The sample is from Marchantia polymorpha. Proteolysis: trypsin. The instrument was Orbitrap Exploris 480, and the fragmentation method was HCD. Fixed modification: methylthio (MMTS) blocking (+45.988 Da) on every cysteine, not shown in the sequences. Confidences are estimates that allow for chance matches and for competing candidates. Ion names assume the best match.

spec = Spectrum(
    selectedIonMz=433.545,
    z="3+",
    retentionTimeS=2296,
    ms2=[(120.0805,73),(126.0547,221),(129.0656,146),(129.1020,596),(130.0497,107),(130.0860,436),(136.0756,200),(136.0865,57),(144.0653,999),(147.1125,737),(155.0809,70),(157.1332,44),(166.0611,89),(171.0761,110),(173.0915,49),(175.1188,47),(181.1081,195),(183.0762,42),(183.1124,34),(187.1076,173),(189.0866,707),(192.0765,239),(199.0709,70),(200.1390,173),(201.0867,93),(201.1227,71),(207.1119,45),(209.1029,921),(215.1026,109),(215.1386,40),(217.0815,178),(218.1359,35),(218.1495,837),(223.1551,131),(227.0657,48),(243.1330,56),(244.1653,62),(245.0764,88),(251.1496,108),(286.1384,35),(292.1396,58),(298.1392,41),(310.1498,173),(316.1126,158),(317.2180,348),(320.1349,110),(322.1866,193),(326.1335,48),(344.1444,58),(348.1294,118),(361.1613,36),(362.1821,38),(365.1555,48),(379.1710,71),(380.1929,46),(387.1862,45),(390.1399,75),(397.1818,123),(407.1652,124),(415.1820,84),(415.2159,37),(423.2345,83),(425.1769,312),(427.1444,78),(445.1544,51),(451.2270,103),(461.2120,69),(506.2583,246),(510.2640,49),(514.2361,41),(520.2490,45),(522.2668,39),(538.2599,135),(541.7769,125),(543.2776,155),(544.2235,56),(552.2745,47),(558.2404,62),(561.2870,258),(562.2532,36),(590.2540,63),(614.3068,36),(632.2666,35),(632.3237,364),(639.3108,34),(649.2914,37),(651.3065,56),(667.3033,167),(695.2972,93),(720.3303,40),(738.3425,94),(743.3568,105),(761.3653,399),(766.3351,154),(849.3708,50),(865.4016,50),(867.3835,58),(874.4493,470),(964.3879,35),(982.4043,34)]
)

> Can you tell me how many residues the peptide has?
12 residues.

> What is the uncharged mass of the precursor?
A neutral mass of 1297.613 Da follows from (m/z − 1.00728) × 3.

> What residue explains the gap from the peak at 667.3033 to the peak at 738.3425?
The gap amounts to 71.0392; the matching residue is alanine (A) at residue mass 71.0371.

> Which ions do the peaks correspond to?
209.1029 int. AH, 218.1495 y(2), 147.1125 y(1), 189.0866 a(2), 129.1020 y(1)-18, 874.4493 y(8), 130.0860 y(1)-17, 761.3653 y(7), 632.3237 y(6), 317.2180 y(3), 425.1769 b(4), 561.2870 y(5), 506.2583 y(9)^2, 181.1081 int. AH-28, 322.1866 int. AHI, 217.0815 b(2), 200.1390 y(2)-18, 310.1498 int. TAH, 187.1076 int. DV-28, 667.3033 b(6), 316.1126 int. AED, 543.2776 y(5)-18, 538.2599 b(5), 223.1551 int. HI-28, 541.7769 y(10)^2, 407.1652 b(4)-18, 397.1818 a(4), 215.1026 int. DV, 251.1496 int. HI, 743.3568 y(7)-18, 451.2270 int. AHIE, 738.3425 b(7), 201.0867 int. EA, 245.0764 int. ED, 415.1820 int. AEDV, 423.2345 int. TAHI, 201.1227 y(2)-17, 199.0709 b(2)-18, 155.0809 int. TA-18, 344.1444 int. EDV, 867.3835 b(8), 292.1396 int. TAH-18, 243.1330 int. IE, 445.1544 int. EAED, 849.3708 b(8)-18, 510.2640 a(5), 173.0915 int. TA, 227.0657 int. ED-18, 326.1335 int. EDV-18, 380.1929 int. HIE, 520.2490 b(5)-18, 183.0762 int. EA-18, 215.1386 int. IE-28, 720.3303 b(7)-18, 362.1821 int. HIE-18, 415.2159 y(4)-17, 649.2914 b(6)-18, 286.1384 int. DVA, 982.4043 b(9), 639.3108 a(6)

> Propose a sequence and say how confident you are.
DTAHIEAEDVAK
Confidence: firm

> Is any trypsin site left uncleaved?
Missed cleavages: none.

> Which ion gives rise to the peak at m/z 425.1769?
mz=425.1769; ion=b(4); description=the first 4 residues (DTAH), charge 1+